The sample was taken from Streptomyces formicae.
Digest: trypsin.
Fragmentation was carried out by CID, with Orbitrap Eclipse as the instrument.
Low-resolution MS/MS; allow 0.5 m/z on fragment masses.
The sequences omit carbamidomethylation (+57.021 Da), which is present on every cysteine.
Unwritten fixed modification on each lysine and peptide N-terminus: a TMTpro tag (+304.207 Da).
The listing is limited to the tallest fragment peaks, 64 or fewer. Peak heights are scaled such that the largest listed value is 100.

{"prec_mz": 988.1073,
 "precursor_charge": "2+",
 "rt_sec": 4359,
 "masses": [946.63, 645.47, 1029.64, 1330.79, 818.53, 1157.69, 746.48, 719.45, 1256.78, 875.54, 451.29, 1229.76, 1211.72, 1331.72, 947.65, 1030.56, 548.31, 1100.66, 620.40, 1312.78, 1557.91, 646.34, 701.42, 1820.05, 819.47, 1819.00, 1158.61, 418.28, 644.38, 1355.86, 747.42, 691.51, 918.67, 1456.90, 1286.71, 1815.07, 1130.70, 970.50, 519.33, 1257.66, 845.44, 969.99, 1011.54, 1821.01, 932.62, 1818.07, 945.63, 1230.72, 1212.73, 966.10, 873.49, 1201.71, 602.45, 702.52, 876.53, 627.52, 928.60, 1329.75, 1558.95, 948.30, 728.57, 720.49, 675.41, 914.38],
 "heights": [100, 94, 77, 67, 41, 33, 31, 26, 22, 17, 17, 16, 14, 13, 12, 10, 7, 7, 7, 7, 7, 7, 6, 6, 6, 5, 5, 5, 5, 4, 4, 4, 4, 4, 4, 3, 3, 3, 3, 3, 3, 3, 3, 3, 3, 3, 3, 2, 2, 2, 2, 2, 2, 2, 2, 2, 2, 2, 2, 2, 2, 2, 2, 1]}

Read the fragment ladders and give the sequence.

The 2+ precursor at m/z 988.1073 corresponds to a neutral mass of 1974.200 Da.

y ladder, read from the C-terminal end, beginning with water plus a proton (19.018):
y1 451.29: +432.27 = K(+304.21)
y2 548.31: +97.02 = P
y3 645.47: +97.16 = P
y4 746.48: +101.01 = T
y5 845.44: +98.96 = V
y6 932.62: +87.18 = S
y7 1029.64: +97.02 = P
y8 1100.66: +71.02 = A
y9 1157.69: +57.03 = G
y10 1256.78: +99.09 = V
y11 1355.86: +99.08 = V
y12 1456.90: +101.04 = T
y13 1557.91: +101.01 = T
How far from the last y ion to MH+? 417.30 = L/I with the terminal +304.21

Reading the b ions from the N-terminus, with a proton (1.007) as the start:
b1 418.28: +417.27 = L/I with the terminal +304.21
b2 519.33: +101.05 = T
b3 620.40: +101.07 = T
b4 719.45: +99.05 = V
b5 818.53: +99.08 = V
b6 875.54: +57.01 = G
b7 946.63: +71.09 = A
b9 1130.70: +184.07 = a gap, perhaps A + L/I, or P + S
b10 1229.76: +99.06 = V
b11 1330.79: +101.03 = T
Mass difference, last b ion to MH+ minus H2O: 626.41 = a gap (residues unknown)

The peptide assignment is LTTVVGAPSVTPPK, for which the calculated mass is 1974.201 Da. The ladders do not distinguish L from I.

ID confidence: 99%
Matched peaks:
- b7, 946.63
- y3, 645.47
- y7, 1029.64
- b11, 1330.79
- b5, 818.53
- y9, 1157.69
- y4, 746.48
- b4, 719.45
- y10, 1256.78
- b6, 875.54
- y1, 451.29
- b10, 1229.76
- b10-H2O, 1211.72
- b11 13C, 1331.72
- b7 13C, 947.65
- y7 13C, 1030.56
- y2, 548.31
- y8, 1100.66
- b3, 620.40
- b11-H2O, 1312.78
- y13, 1557.91
- y3 13C, 646.34
- b4-H2O, 701.42
- b5 13C, 819.47
- y9 13C, 1158.61
- b1, 418.28
- y11, 1355.86
- y4 13C, 747.42
- a4, 691.51
- a7, 918.67
- y12, 1456.90
- b9, 1130.70
- b2, 519.33
- y10 13C, 1257.66
- y5, 845.44
- y7-H2O, 1011.54
- y6, 932.62
- b10 13C, 1230.72
- a10, 1201.71
- b3-H2O, 602.45
- b4-H2O 13C, 702.52
- b6 13C, 876.53
- y3-H2O, 627.52
- b7-H2O, 928.60
- y13 13C, 1558.95
- b4 13C, 720.49